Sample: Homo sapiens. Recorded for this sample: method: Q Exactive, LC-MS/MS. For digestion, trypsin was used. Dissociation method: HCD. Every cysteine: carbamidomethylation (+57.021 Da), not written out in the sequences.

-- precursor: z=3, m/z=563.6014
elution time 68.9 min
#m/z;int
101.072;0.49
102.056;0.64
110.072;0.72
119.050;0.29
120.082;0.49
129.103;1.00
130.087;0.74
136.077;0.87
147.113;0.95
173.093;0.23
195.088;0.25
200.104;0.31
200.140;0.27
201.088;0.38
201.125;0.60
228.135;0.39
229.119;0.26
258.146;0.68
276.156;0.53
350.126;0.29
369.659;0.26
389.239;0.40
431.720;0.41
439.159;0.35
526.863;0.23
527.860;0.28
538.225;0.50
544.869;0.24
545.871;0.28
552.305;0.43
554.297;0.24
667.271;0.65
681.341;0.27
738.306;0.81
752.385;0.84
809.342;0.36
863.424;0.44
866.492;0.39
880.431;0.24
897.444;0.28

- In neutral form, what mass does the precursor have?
  M = (m/z − 1.00728) × 3 = 1687.782 Da.

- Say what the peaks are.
  147.113	y1
276.156	y2
389.239	y3
552.305	y4
681.341	y5
752.385	y6
195.088	b2
439.159	b4
538.225	b5
667.271	b6
738.306	b7
369.659	b7++
809.342	b8
129.103	y1-H2O
130.087	y1-NH3
258.146	y2-H2O
863.424	y7-NH3
431.720	y7-H2O++
173.093	EA-CO internal
200.104	AQ internal
201.088	EA internal
201.125	VE-CO internal
229.119	VE internal
101.072	imm Q
102.056	imm E
110.072	imm H
136.077	imm Y

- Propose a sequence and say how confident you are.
  GHEN(+0.98)VEAAQAEYIEK
Reliability: secure
Other candidates: -

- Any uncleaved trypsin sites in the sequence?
  Missed sites: 0.

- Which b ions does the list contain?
  b2, b4, b5, b6, b7 and b8.

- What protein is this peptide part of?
  Propionyl-CoA carboxylase beta chain, mitochondrial (PCCB, P05166), residues 475 to 489.

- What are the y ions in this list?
  y1, y2, y3, y4, y5 and y6.